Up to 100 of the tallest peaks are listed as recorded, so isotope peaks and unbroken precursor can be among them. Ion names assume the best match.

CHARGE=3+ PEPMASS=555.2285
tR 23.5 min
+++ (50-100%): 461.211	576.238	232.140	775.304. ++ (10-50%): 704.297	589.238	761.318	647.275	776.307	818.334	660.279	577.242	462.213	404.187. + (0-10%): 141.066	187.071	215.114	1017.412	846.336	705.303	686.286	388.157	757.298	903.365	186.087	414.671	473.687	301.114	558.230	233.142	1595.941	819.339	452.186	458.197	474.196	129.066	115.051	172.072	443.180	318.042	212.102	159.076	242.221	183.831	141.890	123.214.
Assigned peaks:
232.14,y2 +GR
404.19,y4 +GD
461.21,y5 +G
576.24,y6 +D
647.28,y7 +A
704.30,y8 +G
761.32,y9 +G
818.33,y10 +G
589.24,b5
660.28,b6 +A
775.30,b7 +D
388.16,b7++
846.34,b8 +A
903.37,b9 +G
452.19,b9++
1017.41,b11 +GG
215.11,y2-NH3
558.23,y6-H2O
686.29,y8-H2O
757.30,b7-H2O
414.67,b8-H2O++
443.18,b9-H2O++
115.05,internal GG
129.07,internal AG
159.08,internal DA-CO
172.07,internal GGG
186.09,internal AGG
187.07,internal DA
301.11,internal DAGG
458.20,internal RDAD
233.14,y2 iso1
462.21,y5 iso1
577.24,y6 iso1
705.30,y8 iso1
776.31,b7 iso1
819.34,y10 iso1
Possible identities:
#1 MRDADADAGGGADGGDGR (very high)
Bond coverage: 11 of 17 | Source protein: EKC/KEOPS complex subunit LAGE3 (LAGE3, Q14657) | Protein positions: 1-18 | Organism: Homo sapiens

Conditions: The biological material was derived from Homo sapiens. Digestion: trypsin. The peptide ions were fragmented by HCD.